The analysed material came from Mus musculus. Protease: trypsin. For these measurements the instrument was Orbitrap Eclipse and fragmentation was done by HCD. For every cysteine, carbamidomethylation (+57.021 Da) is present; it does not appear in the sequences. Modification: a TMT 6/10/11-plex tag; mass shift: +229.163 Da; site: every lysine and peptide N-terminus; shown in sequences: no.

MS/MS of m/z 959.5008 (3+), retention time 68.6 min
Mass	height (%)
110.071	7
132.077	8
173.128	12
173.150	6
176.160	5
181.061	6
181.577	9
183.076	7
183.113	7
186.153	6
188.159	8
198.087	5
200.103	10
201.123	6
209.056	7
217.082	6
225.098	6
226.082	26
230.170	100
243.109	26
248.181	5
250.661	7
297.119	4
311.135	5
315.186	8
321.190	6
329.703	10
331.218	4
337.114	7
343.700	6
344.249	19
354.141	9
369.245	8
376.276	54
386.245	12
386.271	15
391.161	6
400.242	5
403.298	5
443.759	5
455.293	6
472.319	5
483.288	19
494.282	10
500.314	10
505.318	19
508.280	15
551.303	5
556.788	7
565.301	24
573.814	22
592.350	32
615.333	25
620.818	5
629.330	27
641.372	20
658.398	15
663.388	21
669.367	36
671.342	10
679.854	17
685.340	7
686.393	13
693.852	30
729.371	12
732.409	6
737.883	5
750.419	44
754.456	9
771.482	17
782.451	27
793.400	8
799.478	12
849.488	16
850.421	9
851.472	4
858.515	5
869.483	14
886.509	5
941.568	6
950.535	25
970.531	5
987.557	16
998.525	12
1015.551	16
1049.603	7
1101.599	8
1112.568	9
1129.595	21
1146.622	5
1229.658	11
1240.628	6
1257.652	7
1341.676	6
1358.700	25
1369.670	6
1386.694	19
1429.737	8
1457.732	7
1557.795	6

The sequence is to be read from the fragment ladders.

Precursor (3+) at m/z 959.5008: neutral mass 2875.481 Da.

The y ladder begins at 19.018 (water plus a proton) and is read from the C-terminus:
y1 376.276: +357.258 = K(+229.16)
y2 505.318: +129.042 = E
y3 592.350: +87.032 = S
y4 663.388: +71.038 = A
y5 750.419: +87.031 = S
y6 849.488: +99.069 = V
y7 950.535: +101.047 = T
y8 1049.603: +99.068 = V
How far from the last y ion to MH+? 1826.88 = an unresolved gap

Stepping through the b ions from the N-terminus, beginning from a proton (1.007):
b1 386.271: +385.264 = R with the terminal +229.16
b2 500.314: +114.043 = N
b3 686.393: +186.079 = W
b4 799.478: +113.085 = L/I
b5 886.509: +87.031 = S
b6 1015.551: +129.042 = E
b7 1129.595: +114.044 = N
b8 1257.652: +128.057 = Q
b9 1386.694: +129.042 = E
b10 1457.732: +71.038 = A

The complement of y 1049.603 lies 370.16 from b 1457.732: an unresolved gap

What the steps support is RNWLSENQEA[370.16 Da]VTVSASEK; they leave the rest open. Mass does not tell L from I, so L stands for either.

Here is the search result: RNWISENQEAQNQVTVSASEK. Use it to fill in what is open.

Gap 370.16 -> QNQ (370.160)
The whole peptide comes to 2875.483 Da, against 2875.481 measured.

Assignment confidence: confident
Peak annotations: 173.128 [int(IS-CO)], 183.113 [int(IS-H2O)], 200.103 [int(AQ)], 201.123 [int(IS)], 217.082 [int(SE)], 230.170 [whole tag], 243.109 [int(NQ)], 250.661 [b2^2], 343.700 [b3^2], 376.276 [y1], 386.271 [b1], 400.242 [b4^2], 443.759 [b5^2], 472.319 [a2], 483.288 [b2-NH3], 500.314 [b2], 505.318 [y2], 508.280 [b6^2], 556.788 [b7-NH3^2], 565.301 [b7^2], 592.350 [y3], 620.818 [b8-NH3^2], 629.330 [b8^2], 658.398 [a3], 663.388 [y4], 669.367 [b3-NH3], 685.340 [b9-NH3^2], 686.393 [b3], 693.852 [b9^2], 729.371 [b10^2], 732.409 [y5-H2O], 750.419 [y5], 771.482 [a4], 782.451 [b4-NH3], 793.400 [b11^2], 799.478 [b4], 849.488 [y6], 850.421 [b12^2], 858.515 [a5], 869.483 [b5-NH3], 886.509 [b5], 950.535 [y7], 987.557 [a6], 998.525 [b6-NH3], 1015.551 [b6], 1049.603 [y8], 1101.599 [a7], 1112.568 [b7-NH3], 1129.595 [b7], 1229.658 [a8], 1240.628 [b8-NH3], 1257.652 [b8], 1358.700 [a9], 1369.670 [b9-NH3], 1386.694 [b9], 1429.737 [a10], 1457.732 [b10]